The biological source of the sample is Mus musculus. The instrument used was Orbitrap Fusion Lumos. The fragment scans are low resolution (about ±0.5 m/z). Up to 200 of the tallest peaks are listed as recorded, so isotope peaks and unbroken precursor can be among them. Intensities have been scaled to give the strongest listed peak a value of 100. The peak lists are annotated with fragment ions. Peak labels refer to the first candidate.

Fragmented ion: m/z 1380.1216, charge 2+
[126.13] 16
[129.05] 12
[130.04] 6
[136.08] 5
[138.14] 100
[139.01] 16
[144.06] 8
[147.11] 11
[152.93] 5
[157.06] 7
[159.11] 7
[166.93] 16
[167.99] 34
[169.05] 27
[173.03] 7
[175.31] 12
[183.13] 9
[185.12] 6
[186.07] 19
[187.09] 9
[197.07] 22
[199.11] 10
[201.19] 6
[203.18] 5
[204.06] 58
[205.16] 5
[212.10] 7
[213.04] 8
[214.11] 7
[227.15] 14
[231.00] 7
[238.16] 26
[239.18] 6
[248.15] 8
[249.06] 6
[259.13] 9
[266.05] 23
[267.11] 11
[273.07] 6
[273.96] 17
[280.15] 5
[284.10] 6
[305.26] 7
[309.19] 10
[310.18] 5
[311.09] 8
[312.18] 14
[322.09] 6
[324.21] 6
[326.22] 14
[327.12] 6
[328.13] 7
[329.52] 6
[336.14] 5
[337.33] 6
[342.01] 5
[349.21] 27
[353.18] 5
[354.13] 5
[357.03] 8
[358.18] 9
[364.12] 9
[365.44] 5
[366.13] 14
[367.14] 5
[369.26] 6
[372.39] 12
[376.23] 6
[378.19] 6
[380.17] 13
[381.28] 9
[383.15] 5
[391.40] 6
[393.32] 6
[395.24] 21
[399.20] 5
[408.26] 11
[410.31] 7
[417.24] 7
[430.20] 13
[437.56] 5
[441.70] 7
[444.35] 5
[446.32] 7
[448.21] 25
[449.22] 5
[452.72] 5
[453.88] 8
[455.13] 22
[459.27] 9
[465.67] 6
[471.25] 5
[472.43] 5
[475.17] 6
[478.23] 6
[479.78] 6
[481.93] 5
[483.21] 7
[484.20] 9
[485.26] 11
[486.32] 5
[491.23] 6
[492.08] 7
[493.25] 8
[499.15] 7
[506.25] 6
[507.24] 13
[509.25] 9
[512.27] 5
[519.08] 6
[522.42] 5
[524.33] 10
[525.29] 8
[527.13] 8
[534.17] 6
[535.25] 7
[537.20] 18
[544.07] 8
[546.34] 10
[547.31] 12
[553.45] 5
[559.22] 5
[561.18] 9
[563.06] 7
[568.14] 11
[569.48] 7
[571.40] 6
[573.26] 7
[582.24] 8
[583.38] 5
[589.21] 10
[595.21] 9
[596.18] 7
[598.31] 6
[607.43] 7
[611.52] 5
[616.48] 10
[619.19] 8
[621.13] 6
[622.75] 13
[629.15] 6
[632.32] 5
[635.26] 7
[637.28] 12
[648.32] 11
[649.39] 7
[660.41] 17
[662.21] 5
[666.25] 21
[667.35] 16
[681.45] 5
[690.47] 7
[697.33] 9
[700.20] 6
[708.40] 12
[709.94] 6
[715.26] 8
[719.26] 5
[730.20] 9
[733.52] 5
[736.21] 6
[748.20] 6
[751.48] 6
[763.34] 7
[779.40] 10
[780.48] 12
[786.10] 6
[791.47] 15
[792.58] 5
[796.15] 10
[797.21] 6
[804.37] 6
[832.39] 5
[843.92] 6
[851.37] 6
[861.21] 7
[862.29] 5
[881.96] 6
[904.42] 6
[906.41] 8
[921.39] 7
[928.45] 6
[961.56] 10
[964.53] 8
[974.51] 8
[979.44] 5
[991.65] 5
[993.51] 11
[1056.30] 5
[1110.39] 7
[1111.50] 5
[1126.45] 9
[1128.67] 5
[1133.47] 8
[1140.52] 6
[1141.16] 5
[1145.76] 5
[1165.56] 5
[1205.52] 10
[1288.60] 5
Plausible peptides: none found